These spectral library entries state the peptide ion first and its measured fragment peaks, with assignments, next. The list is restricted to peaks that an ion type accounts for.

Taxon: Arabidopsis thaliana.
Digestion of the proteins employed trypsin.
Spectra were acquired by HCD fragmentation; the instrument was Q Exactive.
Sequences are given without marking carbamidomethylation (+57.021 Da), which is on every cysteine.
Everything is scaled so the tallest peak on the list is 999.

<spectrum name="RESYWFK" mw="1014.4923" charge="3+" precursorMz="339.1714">
<mass>120.08 129.10 129.11 130.09 136.08 147.11 159.09 232.12 258.16 268.14 269.12 276.17 286.15 294.18 306.16 334.15 345.19 350.15 355.17 373.18 463.23 480.26 508.25 518.23 536.24 643.32</mass>
<ab>159 181 21 124 999 226 413 115 29 29 24 43 253 318 151 47 242 25 158 529 28 231 196 41 163 21</ab>
<assignment>"immonium F" "y1-H2O" "a1" "y1-NH3" "immonium Y" "y1" "immonium W" "y3-NH3++" "a2" "b2-H2O" "b2-NH3" "y2-H2O" "b2" "y2" "WF-CO internal" "WF internal" "a3" "YW internal" "b3-H2O" "b3" "y3-NH3" "y3" "prec++" "b4-H2O" "b4" "y4"</assignment>
</spectrum>
Posterior probability: 99%

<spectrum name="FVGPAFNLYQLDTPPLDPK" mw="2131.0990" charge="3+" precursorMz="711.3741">
<mass>120.08 129.10 136.08 147.11 214.15 219.15 226.12 226.15 229.12 242.15 244.17 247.14 292.13 326.17 359.19 375.20 423.22 472.26 543.29 569.33 619.32 666.38 716.34 733.37 767.43 829.42 846.45 864.44 882.46 992.49 993.48 995.54 1009.51 1106.57 1120.55 1137.56</mass>
<ab>745 140 843 94 82 495 82 96 74 64 999 172 165 95 69 65 981 82 60 150 98 775 108 159 357 132 298 85 343 65 66 174 95 83 70 81</ab>
<assignment>"immonium F" "y1-H2O" "immonium Y" "y1" "QL-CO internal" "a2" "GPA internal" "y2-H2O" "LD internal" "QL internal" "y2" "b2" "YQ internal" "PLD internal" "y3" "FNL internal" "PPLD internal" "b5" "PAFNL internal" "y5" "b6" "y6" "b7-NH3" "b7" "y7" "b8-NH3" "b8" "y8-H2O" "y8" "b9-NH3" "b9-NH3 isotope" "y9" "b9" "y10-NH3" "b10-NH3" "b10"</assignment>
</spectrum>
Posterior probability: 99%